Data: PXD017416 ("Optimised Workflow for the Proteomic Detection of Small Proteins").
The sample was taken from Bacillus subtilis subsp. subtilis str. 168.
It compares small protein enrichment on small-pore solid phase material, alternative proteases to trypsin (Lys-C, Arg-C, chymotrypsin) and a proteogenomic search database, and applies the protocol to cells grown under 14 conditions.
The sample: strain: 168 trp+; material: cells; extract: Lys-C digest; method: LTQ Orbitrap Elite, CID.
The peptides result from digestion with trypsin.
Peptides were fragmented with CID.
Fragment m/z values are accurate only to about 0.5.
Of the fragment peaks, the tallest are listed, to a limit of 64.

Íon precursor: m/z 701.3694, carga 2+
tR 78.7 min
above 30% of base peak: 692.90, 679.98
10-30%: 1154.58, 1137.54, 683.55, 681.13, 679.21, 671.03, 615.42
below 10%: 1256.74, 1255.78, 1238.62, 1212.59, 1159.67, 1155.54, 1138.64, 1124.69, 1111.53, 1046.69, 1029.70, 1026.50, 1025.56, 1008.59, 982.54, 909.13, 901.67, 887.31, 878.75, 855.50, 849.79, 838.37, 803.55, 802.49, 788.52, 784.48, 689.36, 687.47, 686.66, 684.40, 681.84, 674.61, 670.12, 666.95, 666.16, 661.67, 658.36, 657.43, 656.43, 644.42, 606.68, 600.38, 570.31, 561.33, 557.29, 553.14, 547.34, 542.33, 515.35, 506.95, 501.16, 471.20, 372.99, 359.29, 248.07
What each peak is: 248.07 is y(2) +TK; 547.34 is y(5) +GLE; 802.49 is y(7) +VR; 901.67 is y(8) +V; 1029.70 is y(9) +Q; 515.35 is y(9)^2; 615.42 is y(11)^2 +AE; 501.16 is b(4); 600.38 is b(5) +V; 855.50 is b(7) +VR; 1025.56 is b(9) +GL; 1154.58 is b(10) +E; 1255.78 is b(11) +T; 359.29 is y(3)-18; 784.48 is y(7)-18; 1008.59 is b(9)-17; 1137.54 is b(10)-17; 1238.62 is b(11)-17; 803.55 is y(7) M+1; 1026.50 is b(9) M+1; 1138.64 is b(10)-17 M+1; 1155.54 is b(10) M+1; 1256.74 is b(11) M+1
Candidate: (+43.01)-EAEQVVRGLETK
Probability correct: 90%
Runners-up: none found
Modifications: carbamylation on the N-terminus | Formula: C58H100N18O22 | Calculated monoisotopic mass: 1400.7260 Da | Mass error: -1.2 ppm | From protein: Methyl-accepting chemotaxis protein McpA (mcpA, P39214) | Species: Bacillus subtilis | Neutral mass: 1400.724 Da | Order not fixed by the main ion series: A2-E3, V6-R7, G8-L9